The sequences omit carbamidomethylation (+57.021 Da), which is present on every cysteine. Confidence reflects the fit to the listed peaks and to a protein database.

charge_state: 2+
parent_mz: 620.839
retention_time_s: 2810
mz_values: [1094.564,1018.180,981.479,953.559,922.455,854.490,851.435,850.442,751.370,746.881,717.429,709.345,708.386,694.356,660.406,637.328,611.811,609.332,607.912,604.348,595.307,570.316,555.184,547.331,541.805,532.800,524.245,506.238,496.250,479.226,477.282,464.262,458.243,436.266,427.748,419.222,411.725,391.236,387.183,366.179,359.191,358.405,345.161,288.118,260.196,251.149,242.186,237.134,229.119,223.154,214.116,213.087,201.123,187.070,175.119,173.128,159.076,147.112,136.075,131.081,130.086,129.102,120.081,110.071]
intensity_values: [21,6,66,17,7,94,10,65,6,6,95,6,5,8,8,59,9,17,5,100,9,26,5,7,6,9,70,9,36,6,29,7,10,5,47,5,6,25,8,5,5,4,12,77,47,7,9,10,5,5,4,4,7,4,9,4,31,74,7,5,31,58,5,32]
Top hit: TGEVHIGGVMLK, 0.99
Formula: C54H93N15O16S
Monoisotopic mass: 1239.6645 Da
Intensity explained: 89%
Source protein: Fermitin family homolog 2 (FERMT2, Q96AC1)
Position in protein: 36-47
Organism: Homo sapiens
Order not shown by the fragments: none
Ions assigned:
110.071,imm H
129.102,y1-18
130.086,y1-17
131.081,a2
147.112,y1
159.076,b2
187.070,int. GE
201.123,int. EV-28
214.116,int. GGV
223.154,int. HI-28
229.119,int. EV
237.134,int. VH
242.186,y2-18
251.149,int. HI
260.196,y2
288.118,b3
345.161,int. GGVM
359.191,a4
366.179,int. EVH
387.183,b4
391.236,y3
427.748,y8^2
477.282,y9^2
496.250,a5
506.238,b5-18
524.245,b5
532.800,y10-18^2
541.805,y10^2
547.331,y5
570.316,y11^2
604.348,y6
609.332,a6
637.328,b6
694.356,b7
717.429,y7
751.370,b8
850.442,b9
854.490,y8
953.559,y9
981.479,b10
1094.564,b11

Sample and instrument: The sample material stems from Homo sapiens. Spectra were acquired by HCD fragmentation.